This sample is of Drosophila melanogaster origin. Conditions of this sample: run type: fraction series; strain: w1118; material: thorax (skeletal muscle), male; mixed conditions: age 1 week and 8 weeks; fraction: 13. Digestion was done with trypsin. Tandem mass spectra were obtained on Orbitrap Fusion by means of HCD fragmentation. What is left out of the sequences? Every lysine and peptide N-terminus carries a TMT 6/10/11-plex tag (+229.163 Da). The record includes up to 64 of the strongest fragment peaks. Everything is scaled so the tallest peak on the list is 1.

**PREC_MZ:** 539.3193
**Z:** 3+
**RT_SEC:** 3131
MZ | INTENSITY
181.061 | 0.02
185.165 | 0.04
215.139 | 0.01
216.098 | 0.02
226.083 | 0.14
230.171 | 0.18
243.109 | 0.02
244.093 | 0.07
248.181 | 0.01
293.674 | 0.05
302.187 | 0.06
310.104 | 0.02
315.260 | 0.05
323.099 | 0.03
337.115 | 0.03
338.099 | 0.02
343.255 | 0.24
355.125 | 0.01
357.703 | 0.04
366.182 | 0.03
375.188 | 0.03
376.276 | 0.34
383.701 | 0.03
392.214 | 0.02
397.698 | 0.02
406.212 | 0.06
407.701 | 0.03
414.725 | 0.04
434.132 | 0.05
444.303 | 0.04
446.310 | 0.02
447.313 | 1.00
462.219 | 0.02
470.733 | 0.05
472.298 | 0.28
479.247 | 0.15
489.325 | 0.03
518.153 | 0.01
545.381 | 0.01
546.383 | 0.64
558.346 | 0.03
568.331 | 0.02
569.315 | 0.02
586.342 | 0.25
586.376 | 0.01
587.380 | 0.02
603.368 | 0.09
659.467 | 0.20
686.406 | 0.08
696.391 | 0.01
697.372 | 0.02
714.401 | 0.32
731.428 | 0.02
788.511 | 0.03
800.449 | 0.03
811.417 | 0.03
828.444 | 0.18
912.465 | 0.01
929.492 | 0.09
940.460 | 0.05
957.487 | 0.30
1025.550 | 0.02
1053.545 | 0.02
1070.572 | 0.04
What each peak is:
376.276,y1 +K
447.313,y2 +A
546.383,y3 +V
659.467,y4 +L
788.511,y5 +E
343.255,b1 +L
472.298,b2 +E
586.342,b3 +N
714.401,b4 +Q
828.444,b5 +N
957.487,b6 +E
1070.572,b7 +L
568.331,b3-H2O
569.315,b3-NH3
696.391,b4-H2O
697.372,b4-NH3
811.417,b5-NH3
940.460,b6-NH3
1053.545,b7-NH3
315.260,a1
444.303,a2
558.346,a3
686.406,a4
800.449,a5
929.492,a6
216.098,internal EN-CO
226.083,internal EN-H2O
243.109,internal NQ
244.093,internal EN
230.171,intact tag
First choice: LENQNELVAK - 0.99
Elemental formula: C65[13C]8H124N16[15N]2O22
Theoretical neutral mass: 1614.9347 Da
Precursor error: +0.9 ppm
Cleavages seen: 9 of 9
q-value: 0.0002
Order not fixed by the main ion series: none